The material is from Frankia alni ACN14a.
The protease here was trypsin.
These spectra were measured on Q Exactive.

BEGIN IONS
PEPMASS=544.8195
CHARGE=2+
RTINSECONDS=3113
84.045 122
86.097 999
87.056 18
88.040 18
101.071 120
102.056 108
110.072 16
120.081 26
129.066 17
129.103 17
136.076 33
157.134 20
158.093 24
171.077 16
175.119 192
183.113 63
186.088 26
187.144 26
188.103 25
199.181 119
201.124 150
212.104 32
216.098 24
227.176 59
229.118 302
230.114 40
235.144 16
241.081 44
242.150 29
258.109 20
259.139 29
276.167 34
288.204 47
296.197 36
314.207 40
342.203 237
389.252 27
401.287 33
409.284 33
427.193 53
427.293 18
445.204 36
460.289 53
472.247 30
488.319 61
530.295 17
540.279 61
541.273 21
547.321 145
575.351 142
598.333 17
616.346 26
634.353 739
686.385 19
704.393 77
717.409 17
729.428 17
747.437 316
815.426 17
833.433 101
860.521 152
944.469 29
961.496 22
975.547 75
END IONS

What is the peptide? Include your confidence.
LDLLSSAITR
Match confidence: confident

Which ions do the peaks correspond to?
86.10 is Imm-L/I, 88.04 is Imm-D, 158.09 is y1-NH3, 175.12 is y1, 199.18 is internal LL-CO, 201.12 is a2, 227.18 is internal LL, 229.12 is b2, 259.14 is y2-NH3, 276.17 is y2, 314.21 is a3, 342.20 is b3, 389.25 is y3, 460.29 is y4, 530.30 is y5-NH3, 547.32 is y5, 616.35 is y6-H2O, 634.35 is y6, 729.43 is y7-H2O, 747.44 is y7, 860.52 is y8, 975.55 is y9

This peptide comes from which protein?
Tellurium resistance protein (terE, Q0RNC4), residues 95 to 104.

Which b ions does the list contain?
b2 and b3.